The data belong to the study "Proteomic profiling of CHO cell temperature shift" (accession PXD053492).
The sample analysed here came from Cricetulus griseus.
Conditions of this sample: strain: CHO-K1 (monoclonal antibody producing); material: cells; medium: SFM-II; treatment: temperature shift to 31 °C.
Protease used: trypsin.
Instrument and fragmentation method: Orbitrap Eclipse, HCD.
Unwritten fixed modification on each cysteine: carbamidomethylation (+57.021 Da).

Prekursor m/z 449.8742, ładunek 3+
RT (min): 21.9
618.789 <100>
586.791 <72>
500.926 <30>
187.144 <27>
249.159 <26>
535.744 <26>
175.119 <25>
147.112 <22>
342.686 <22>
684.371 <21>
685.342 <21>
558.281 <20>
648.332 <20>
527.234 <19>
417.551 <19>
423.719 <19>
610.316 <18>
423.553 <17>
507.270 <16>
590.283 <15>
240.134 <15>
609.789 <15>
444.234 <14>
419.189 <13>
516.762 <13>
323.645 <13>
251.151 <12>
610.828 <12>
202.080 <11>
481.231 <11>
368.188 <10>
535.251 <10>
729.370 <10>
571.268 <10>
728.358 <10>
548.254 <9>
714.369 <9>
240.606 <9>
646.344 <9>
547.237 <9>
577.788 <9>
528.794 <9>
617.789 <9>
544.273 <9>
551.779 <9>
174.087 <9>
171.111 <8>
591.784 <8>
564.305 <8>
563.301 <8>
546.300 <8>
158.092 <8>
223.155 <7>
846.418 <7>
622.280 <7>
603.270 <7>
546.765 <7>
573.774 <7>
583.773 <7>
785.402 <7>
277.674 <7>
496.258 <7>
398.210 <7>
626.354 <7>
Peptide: NSNADAEDKLDR
ID confidence: 0.90
Modified residues: none
Monoisotopic mass: 1346.6062 Da
Error: -4.0 ppm
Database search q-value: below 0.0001
From protein: Polyglutamine-binding protein 1 (Pqbp1, G3HNC8)
Position in protein: 94-105
Taxon: Cricetulus griseus
What each peak is: 175.119 -> y1; 646.344 -> y5; 846.418 -> y7; 423.719 -> y7^2+; 481.231 -> y8^2+; 516.762 -> y9^2+; 573.774 -> y10^2+; 202.080 -> b2; 158.092 -> y1-NH3; 174.087 -> a2